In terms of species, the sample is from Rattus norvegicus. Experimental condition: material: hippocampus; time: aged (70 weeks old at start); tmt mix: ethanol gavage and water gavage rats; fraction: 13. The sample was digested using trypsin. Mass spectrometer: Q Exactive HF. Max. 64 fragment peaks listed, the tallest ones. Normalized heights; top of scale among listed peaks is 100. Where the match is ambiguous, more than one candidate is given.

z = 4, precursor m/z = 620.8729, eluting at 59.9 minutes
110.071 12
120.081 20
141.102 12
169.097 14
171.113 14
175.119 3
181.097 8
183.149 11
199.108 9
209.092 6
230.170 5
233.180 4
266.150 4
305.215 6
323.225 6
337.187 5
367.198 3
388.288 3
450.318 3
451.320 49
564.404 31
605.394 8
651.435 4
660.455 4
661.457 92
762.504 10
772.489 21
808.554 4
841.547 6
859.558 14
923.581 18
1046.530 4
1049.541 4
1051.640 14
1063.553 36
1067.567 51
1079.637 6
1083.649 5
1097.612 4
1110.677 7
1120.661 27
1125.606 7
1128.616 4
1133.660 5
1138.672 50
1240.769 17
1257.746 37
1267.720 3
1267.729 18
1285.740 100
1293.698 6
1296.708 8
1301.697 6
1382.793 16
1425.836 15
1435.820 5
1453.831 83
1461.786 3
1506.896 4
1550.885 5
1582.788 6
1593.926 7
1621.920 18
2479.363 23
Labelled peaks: 451.320: y1 +K(tmtpro) | 564.404: y2 +L | 661.457: y3 +P | 762.504: y4 +T | 859.558: y5 +P | 808.554: b2 +(tmtpro)-AK(tmtpro) | 923.581: b3 +D | 1051.640: b4 +Q | 1138.672: b5 +S | 1285.740: b6 +F | 1382.793: b7 +P | 1453.831: b8 +A | 1550.885: b9 +P | 1621.920: b10 +A | 841.547: y5-H2O | 1120.661: b5-H2O | 1267.729: b6-H2O | 1435.820: b8-H2O | 1110.677: a5 | 1257.746: a6 | 1425.836: a8 | 1593.926: a10 | 141.102: internal-PA-CO | 169.097: internal-PA | 171.113: internal-PT-CO | 181.097: internal-PT-H2O | 199.108: internal-PT | 266.150: internal-PAP | 337.187: internal-PAPA | 367.198: internal-PAPT | 120.081: immonium F | 305.215: intact tag
Candidate: (tmtpro)-AK(tmtpro)DQSFPAPAPTPLK(tmtpro) (99%)
Elemental formula: C96[13C]21H189N21[15N]6O30
Calculated monoisotopic mass: 2479.4620 Da
Cleavages seen: 13 of 14
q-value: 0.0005
Protein match: Microtubule-associated protein 6 (Map6, Q63560)
Position in protein: 754-768
Species: Rattus norvegicus
Residues the ladder does not order: A1-K2